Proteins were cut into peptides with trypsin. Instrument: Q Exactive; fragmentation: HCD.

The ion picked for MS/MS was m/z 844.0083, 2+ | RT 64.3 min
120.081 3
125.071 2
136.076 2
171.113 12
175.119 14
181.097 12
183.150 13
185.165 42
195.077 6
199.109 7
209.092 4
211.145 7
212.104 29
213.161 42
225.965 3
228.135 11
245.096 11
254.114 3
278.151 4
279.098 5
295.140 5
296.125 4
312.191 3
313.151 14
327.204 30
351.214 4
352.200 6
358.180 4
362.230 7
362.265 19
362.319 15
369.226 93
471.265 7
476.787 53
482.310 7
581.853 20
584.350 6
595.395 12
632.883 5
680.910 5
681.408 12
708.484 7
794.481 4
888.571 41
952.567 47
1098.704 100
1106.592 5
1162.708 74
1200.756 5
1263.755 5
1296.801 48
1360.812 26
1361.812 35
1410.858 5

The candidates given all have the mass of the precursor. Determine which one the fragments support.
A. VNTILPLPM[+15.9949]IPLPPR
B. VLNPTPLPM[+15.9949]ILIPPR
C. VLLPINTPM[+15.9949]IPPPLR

Option: B; peptide: VLNPTPLPM[+15.9949]ILIPPR. Compare the matched b and y ions: 4 for A, 14 for B and 4 for C.

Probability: 0.99
Labelled peaks:
171.113  int(PT-CO)
175.119  y1+
181.097  int(PT-H2O)
183.150  int(PL-CO)
185.165  a2+
199.109  int(PT)
211.145  int(PL)
212.104  int(NP)
213.161  b2+
228.135  int(LN)
245.096  int(PM[+15.9949])
295.140  int(NPT-H2O)
312.191  int(TPL)
313.151  int(NPT)
327.204  b3+
351.214  y3-H2O+
352.200  y3-NH3+
358.180  int(LPM[+15.9949])
369.226  y3+
471.265  int(LPM[+15.9949]I)
476.787  y8++
482.310  y4+
581.853  y10++
584.350  int(PM[+15.9949]ILI)
595.395  y5+
680.910  y12++
708.484  y6+
888.571  y8-CH4SO+
952.567  y8+
1098.704  y10-CH4SO+
1162.708  y10+
1263.755  y11+
1296.801  y12-CH4SO+
1360.812  y12+
1361.812  y12+ iso1
1410.858  y13-CH4SO+